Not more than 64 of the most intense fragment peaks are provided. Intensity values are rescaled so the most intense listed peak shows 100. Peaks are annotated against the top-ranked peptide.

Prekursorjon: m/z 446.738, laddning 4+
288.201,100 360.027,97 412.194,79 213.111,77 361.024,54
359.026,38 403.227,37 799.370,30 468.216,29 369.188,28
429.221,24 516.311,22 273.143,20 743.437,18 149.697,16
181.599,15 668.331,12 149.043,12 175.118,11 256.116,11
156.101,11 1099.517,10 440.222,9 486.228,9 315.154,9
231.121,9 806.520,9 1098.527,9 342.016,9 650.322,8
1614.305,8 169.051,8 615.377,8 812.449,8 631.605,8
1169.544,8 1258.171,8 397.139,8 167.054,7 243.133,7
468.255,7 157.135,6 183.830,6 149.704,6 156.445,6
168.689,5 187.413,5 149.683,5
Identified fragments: y1 175.118 | y2 288.201 | y3 403.227 | y4 516.311 | y5 615.377 | y7 743.437 | b4 468.216 | b6 668.331 | b7 799.370 | b10 1098.527 | b11 1169.544 | b6-H2O 650.322 | a4 440.222
Ranked matches:
1. (pyro)-ERAEISMLEGAVLDIR	40%

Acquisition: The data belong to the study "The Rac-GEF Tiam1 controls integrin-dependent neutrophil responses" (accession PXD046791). The sample originates from Mus musculus. Experimental condition: material: neutrophils; treatment: fMLP; bait GST-Rac1-G15A; extract: GST-Rac1-G15A pull-down, high-pH reversed-phase fractions. Protease used: trypsin. Mass spectrometer: Orbitrap Fusion Lumos. Fragmentation method: HCD.